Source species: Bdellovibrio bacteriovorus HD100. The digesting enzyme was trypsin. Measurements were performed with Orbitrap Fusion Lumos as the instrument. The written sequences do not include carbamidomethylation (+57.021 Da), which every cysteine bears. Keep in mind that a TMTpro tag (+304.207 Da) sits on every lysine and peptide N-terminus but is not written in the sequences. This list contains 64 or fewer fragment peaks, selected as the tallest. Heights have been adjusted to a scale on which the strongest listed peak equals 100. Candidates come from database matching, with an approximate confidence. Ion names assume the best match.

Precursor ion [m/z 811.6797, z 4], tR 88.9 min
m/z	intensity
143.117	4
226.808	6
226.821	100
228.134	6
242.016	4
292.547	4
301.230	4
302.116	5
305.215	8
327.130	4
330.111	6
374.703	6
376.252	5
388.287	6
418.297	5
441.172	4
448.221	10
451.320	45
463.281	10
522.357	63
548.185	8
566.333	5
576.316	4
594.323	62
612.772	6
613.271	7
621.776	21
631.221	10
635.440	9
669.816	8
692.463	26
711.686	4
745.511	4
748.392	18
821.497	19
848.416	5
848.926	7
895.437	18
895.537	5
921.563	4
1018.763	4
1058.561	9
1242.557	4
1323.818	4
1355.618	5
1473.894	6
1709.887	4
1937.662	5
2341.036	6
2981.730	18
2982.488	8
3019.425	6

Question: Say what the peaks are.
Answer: 451.320 = y1 +K; 522.357 = y2 +A; 635.440 = y3 +L; 692.463 = y4 +G; 821.497 = y5 +E; 376.252 = b1 +A; 463.281 = b2 +S; 594.323 = b3 +M; 748.392 = b5 +PG; 895.437 = b6 +M(+15.99); 1242.557 = b9 +MDT; 1355.618 = b10 +I; 576.316 = b3-18; 566.333 = a3; 228.134 = int(LN); 302.116 = int(PGM(+15.99)); 548.185 = int(PGM(+15.99)MD); 305.215 = intact tag

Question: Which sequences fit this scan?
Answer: ASMPGM(+15.99)MDTILNLGLNDQTVEGLAK
Estimated confidence: 0.99
Other contenders: none close

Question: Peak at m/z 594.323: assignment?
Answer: The peak at m/z 594.323 belongs to b3, i.e. the first 3 residues (ASM), charge 1+.

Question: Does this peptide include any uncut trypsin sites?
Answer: Count: 0.

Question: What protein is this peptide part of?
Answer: Pyruvate, phosphate dikinase (ppdK, Q6MNT6), residues 117 to 141.